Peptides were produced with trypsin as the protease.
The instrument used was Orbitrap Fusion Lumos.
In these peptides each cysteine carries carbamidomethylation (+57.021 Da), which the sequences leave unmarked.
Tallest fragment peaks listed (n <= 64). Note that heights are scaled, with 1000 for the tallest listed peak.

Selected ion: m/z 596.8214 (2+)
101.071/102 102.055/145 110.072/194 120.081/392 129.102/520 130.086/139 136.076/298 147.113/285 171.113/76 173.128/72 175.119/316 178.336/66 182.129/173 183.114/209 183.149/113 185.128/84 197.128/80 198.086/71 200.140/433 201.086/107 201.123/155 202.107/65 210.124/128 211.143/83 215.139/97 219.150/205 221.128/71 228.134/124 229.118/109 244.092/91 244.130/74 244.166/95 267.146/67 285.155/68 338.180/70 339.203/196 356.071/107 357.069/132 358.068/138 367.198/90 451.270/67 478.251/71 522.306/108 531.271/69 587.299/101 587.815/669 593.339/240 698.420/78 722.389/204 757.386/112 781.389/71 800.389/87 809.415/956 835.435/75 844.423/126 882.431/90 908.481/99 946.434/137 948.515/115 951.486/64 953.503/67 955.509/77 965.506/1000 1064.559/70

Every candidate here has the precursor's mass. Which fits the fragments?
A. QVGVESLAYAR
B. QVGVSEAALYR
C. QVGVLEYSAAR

The answer is B. b and y ions matched: 8 for A, 12 for B and 7 for C.

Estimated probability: 99%
Ion assignments:
- 965.506: y9
- 809.415: y7
- 587.815: p-18^2
- 200.140: a2
- 175.119: y1
- 136.076: imm. Y
- 593.339: y5
- 722.389: y6
- 102.055: imm. E
- 210.124: b2-18
- 228.134: b2
- 522.306: y4
- 201.086: int(EA)
- 101.071: a1
- 908.481: y8
- 367.198: b4-17
- 185.128: int(AL)
- 244.130: int(GVS)
- 338.180: y2
- 1064.559: y10
- 285.155: b3
- 267.146: b3-18
- 451.270: y3